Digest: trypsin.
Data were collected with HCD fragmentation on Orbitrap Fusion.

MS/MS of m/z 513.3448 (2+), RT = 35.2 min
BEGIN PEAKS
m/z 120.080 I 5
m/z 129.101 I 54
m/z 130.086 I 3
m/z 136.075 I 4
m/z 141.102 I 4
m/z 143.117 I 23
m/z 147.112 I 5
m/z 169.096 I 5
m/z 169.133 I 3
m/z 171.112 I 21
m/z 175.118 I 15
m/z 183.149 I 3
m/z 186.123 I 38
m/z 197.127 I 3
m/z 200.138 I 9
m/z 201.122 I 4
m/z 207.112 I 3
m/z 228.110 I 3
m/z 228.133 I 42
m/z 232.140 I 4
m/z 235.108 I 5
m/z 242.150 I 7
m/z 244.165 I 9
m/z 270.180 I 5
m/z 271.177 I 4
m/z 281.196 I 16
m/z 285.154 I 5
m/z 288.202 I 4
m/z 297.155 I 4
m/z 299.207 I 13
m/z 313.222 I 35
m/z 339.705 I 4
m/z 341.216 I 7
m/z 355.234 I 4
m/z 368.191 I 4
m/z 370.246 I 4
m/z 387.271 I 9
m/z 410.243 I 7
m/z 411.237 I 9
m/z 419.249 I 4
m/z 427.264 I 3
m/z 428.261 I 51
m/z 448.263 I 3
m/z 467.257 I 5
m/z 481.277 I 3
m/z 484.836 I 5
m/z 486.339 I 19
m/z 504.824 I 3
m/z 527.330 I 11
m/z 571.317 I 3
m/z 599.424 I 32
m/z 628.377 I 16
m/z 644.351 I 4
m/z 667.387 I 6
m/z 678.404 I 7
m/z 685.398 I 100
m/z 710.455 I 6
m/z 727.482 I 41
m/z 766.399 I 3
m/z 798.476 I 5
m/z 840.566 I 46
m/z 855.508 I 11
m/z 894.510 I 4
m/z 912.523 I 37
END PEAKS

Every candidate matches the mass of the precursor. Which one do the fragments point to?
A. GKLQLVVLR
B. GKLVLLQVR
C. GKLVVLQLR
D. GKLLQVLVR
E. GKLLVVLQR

GKLQLVVLR, option A. Matches among the b and y ions: 11 for A, 6 for B, 7 for C, 8 for D and 6 for E.

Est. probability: 99%
Assignments: {"b2-17": 169.096, "y1": 175.118, "b2": 186.123, "y2-17": 271.177, "b3-18": 281.196, "y2": 288.202, "b3": 299.207, "QLV internal": 341.216, "LQL internal": 355.234, "y3-17": 370.246, "y3": 387.271, "b4-17": 410.243, "b4": 427.264, "y8^2": 484.836, "y4": 486.339, "y5": 599.424, "y6-17": 710.455, "y6": 727.482, "y7": 840.566}